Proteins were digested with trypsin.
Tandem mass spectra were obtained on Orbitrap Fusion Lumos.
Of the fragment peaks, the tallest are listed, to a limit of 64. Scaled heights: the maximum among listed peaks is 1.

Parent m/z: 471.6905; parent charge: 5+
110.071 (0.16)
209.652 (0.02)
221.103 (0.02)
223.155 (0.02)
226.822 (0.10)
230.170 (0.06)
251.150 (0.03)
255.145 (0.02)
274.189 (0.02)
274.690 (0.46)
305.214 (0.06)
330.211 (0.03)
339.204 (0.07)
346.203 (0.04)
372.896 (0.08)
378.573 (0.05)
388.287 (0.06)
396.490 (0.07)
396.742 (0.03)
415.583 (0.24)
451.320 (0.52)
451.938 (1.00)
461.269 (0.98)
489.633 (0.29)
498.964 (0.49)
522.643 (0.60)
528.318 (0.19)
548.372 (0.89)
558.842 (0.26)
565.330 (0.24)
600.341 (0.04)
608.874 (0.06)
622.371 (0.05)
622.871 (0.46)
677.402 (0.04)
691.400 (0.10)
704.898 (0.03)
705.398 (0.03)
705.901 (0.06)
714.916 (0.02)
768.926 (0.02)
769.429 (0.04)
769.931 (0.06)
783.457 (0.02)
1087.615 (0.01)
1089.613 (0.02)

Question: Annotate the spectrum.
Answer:
- y(1), 451.320
- y(2), 548.372
- y(2)²⁺, 274.690
- b(3)³⁺, 330.211
- b(4)²⁺, 558.842
- b(4)³⁺, 372.896
- b(5)²⁺, 622.871
- b(5)³⁺, 415.583
- b(6)²⁺, 691.400
- b(6)³⁺, 461.269
- b(7)³⁺, 498.964
- b(8)²⁺, 783.457
- b(8)³⁺, 522.643
- b(9)³⁺, 565.330
- internal HL-CO, 223.155
- internal HL, 251.150
- internal QLP, 339.204
- immonium H, 110.071
- whole tag, 305.214

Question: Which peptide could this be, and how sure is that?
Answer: [TMTpro]-NK[TMTpro]HQQHLAQLPK[TMTpro]
Reliability: 99%